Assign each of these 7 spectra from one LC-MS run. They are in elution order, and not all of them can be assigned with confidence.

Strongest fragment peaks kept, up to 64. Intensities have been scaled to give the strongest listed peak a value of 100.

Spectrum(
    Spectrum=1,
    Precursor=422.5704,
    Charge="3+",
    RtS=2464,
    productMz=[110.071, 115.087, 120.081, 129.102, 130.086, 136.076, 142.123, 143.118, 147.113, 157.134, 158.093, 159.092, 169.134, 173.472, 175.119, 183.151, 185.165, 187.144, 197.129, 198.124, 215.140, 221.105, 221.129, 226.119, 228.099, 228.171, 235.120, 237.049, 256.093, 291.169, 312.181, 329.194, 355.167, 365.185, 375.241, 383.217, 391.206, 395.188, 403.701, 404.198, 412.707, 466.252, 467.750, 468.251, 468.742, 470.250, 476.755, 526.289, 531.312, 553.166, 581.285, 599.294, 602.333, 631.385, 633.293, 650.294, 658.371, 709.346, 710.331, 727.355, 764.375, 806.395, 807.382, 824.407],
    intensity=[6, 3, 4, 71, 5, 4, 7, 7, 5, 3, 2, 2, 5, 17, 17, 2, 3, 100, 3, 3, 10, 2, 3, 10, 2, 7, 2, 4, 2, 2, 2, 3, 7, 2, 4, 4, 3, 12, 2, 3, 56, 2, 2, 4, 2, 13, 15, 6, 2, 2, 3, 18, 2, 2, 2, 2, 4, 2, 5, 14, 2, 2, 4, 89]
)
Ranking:
  TIVKPQESAHR (99%)
Monoisotopic mass: 1264.6888 Da
Precursor error: +0.5 ppm
Assigned peaks:
187.144 → a2
824.407 → y7
412.707 → y7++
599.294 → y5
175.119 → y1
476.755 → y8++
727.355 → y6
470.250 → y4
226.119 → int(PQ)
215.140 → b2
228.171 → int(VK)
526.289 → y9++
110.071 → imm. H
710.331 → y6-NH3
807.382 → y7-NH3
383.217 → y3
404.198 → y7-NH3++
198.124 → int(PQ-CO)
197.129 → b2-H2O
581.285 → y5-H2O
312.181 → y2
650.294 → int(PQESAH)
806.395 → y7-H2O
709.346 → y6-H2O
467.750 → y8-H2O++
158.093 → y1-NH3
403.701 → y7-H2O++

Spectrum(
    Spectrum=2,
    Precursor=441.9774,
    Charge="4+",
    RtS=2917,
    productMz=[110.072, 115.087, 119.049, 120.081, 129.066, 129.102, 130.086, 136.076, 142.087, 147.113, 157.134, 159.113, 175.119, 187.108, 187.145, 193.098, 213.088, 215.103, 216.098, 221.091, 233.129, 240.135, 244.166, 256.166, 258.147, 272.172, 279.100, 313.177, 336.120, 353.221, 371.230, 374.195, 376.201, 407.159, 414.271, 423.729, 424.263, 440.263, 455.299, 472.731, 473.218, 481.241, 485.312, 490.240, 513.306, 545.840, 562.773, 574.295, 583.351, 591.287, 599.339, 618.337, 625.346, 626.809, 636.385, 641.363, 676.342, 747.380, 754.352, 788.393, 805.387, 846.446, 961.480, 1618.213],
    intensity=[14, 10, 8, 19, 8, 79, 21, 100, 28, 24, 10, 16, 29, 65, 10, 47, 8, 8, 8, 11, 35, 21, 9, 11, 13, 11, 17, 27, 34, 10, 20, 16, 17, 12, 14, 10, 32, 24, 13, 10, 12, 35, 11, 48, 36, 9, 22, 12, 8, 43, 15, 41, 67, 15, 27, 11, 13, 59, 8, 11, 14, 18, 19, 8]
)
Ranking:
  K[Carboxymethyl]ALAAAGYDVEKNNSR (70%)
  something else (30%)
Assigned peaks:
136.076 → imm. Y
187.108 → int(DV-CO)
747.380 → y6
490.240 → y4
193.098 → int(GY-CO)
591.287 → y10++
618.337 → y5
513.306 → b5
481.241 → y8++
336.120 → int(GYD)
424.263 → b4-H2O
175.119 → y1
562.773 → y9++
240.135 → b2-H2O
371.230 → b3
961.480 → y8
846.446 → y7
279.100 → int(YD)
376.201 → y3
159.113 → a1
374.195 → y6++
626.809 → y11++
258.147 → b2
407.159 → int(AGYD)
574.295 → b11++
473.218 → y4-NH3
256.166 → int(ALA)
641.363 → b7
221.091 → int(GY)
485.312 → a5
423.729 → y7++
472.731 → y8-NH3++
353.221 → b3-H2O
129.066 → int(AG)
215.103 → int(DV)

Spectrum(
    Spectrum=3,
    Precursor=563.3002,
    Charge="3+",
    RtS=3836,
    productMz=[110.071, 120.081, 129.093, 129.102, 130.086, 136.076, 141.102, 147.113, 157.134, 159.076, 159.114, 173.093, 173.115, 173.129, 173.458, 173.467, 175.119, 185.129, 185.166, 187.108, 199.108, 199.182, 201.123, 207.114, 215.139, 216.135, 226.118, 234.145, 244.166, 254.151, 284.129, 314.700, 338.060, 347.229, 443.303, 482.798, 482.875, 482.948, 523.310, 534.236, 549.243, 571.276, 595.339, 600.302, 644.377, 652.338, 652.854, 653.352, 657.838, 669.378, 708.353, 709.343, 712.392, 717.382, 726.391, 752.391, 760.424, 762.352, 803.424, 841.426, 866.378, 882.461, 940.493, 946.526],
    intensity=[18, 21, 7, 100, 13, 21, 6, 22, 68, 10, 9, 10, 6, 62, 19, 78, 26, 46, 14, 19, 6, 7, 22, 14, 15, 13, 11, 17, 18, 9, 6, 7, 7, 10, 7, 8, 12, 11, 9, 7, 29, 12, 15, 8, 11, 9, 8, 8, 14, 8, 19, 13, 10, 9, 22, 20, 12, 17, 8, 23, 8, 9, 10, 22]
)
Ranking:
  ALAENSGVK[Carboxymethyl]ANEVISK (40%)
  something else (60%)
Assigned peaks:
129.102 → y1-H2O
157.134 → a2
185.129 → b2
946.526 → y8
147.113 → y1
752.391 → y14++
708.353 → y13-NH3++
234.145 → y2
215.139 → y4-NH3++
130.086 → y1-NH3
216.135 → y2-H2O
760.424 → y7
347.229 → y3

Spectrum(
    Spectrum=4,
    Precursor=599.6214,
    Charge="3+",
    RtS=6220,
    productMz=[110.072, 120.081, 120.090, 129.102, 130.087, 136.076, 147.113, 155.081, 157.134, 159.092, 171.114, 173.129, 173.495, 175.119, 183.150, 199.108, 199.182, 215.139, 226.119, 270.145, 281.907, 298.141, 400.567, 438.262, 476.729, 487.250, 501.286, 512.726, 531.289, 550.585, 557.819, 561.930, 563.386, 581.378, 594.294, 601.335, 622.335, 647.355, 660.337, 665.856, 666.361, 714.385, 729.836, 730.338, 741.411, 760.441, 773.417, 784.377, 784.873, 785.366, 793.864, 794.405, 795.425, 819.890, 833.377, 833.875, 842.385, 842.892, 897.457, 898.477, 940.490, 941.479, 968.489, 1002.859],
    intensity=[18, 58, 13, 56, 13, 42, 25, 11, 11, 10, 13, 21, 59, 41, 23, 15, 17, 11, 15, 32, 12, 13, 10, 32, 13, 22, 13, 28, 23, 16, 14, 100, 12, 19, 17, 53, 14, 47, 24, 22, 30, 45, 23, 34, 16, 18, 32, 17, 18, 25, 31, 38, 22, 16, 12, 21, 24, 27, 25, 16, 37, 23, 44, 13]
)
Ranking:
  LPQFVQSADLEVQER and a calcium ion in place of two protons (+37.947 Da), position not fixed by the fragments (90%)
Assigned peaks:
561.930 → y14+++
120.081 → imm. F
175.119 → y1
730.338 → y12++ isotope
773.417 → y6
793.864 → y13++
842.892 → y14++ isotope
842.385 → y14++
660.337 → y5
729.836 → y12++
183.150 → a2
531.289 → y4
833.875 → y14-NH3++
833.377 → y14-H2O++

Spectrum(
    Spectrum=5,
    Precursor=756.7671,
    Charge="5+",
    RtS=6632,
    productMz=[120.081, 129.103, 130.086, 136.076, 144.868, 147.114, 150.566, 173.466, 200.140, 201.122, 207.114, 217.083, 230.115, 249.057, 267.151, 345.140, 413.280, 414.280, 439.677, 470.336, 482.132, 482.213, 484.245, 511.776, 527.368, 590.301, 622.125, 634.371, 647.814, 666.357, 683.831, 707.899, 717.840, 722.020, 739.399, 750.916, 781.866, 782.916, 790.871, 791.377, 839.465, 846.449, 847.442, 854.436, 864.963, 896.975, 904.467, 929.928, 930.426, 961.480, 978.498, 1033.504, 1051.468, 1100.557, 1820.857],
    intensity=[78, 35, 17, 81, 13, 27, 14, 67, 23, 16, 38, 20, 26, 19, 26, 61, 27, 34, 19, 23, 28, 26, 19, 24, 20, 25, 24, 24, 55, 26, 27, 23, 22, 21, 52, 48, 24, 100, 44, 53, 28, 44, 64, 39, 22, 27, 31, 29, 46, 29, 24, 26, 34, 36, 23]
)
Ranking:
  KKGQEAGGFFEDASQYDENLSFQDM[Oxidation]NLSRPLLK with an M+1 precursor (80%)
  KKGQEAGGFFEDASQYDEN[Deamidated]LSFQDM[Oxidation]NLSRPLLK (5%)
Assigned peaks for the first candidate:
782.916 → y13++
136.076 → imm. Y
120.081 → imm. F
647.814 → b12++
791.377 → b15++ isotope
739.399 → y12++
750.916 → y13-CH4SO++
930.426 → b17++ isotope
790.871 → b15++
129.103 → b2++
1051.468 → b19++
929.928 → b17++
839.465 → y14++
147.114 → y1
1033.504 → b10-NH3
590.301 → b11++
781.866 → b15-H2O++
470.336 → y4
717.840 → b14-H2O++
130.086 → y1-NH3

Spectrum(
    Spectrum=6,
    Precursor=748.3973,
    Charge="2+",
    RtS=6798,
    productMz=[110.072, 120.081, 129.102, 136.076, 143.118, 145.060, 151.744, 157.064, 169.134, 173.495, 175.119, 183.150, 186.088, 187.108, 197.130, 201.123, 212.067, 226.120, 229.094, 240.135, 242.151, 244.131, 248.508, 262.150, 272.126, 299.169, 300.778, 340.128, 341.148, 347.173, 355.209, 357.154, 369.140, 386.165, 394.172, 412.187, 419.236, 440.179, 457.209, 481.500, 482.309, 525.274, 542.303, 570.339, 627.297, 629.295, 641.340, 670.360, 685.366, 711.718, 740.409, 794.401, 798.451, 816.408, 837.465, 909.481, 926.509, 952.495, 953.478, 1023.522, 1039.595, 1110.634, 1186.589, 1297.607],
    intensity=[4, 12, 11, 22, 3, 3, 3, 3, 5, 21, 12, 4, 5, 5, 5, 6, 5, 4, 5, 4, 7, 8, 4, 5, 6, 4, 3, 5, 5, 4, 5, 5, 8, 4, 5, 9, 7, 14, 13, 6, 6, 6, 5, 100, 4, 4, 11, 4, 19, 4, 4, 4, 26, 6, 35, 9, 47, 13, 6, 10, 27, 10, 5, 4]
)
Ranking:
  N[Deamidated]GVNALQLDPALNR (95%)
Monoisotopic mass: 1494.7791 Da
Precursor error: +0.7 ppm
Assigned peaks:
570.339 → y5
926.509 → y8
1039.595 → y9
798.451 → y7
685.366 → y6
440.179 → b5-NH3
457.209 → b5
175.119 → y1
1023.522 → b10
1110.634 → y10
909.481 → y8-NH3
369.140 → b4-NH3
244.131 → a3
242.151 → int(LQ)
272.126 → b3
186.088 → int(NA)
794.401 → b8-NH3
386.165 → b4
145.060 → a2

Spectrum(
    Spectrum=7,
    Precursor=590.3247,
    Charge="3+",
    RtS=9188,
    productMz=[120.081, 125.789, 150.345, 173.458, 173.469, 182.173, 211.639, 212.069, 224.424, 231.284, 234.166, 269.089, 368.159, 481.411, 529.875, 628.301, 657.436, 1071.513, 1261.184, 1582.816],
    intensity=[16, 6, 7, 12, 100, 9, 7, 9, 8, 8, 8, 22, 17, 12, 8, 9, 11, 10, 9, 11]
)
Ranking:
  N[Ammonia-loss]NGVLFENQLLQIGVK (20%)
  NN[Ammonia-loss]GVLFENQLLQIGVK (20%)
  something else (60%)
Assigned peaks for the first candidate:
269.089 → b3
368.159 → b4
120.081 → imm. F
657.436 → y6
212.069 → b2

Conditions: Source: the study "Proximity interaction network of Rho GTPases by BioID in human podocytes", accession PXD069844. organism=Homo sapiens. Sample details: material: immortalized podocytes, streptavidin pulldown; treatment: BioID bait Cdc42; genotype: wild type. The protease used was trypsin. Source instrument: Orbitrap Fusion.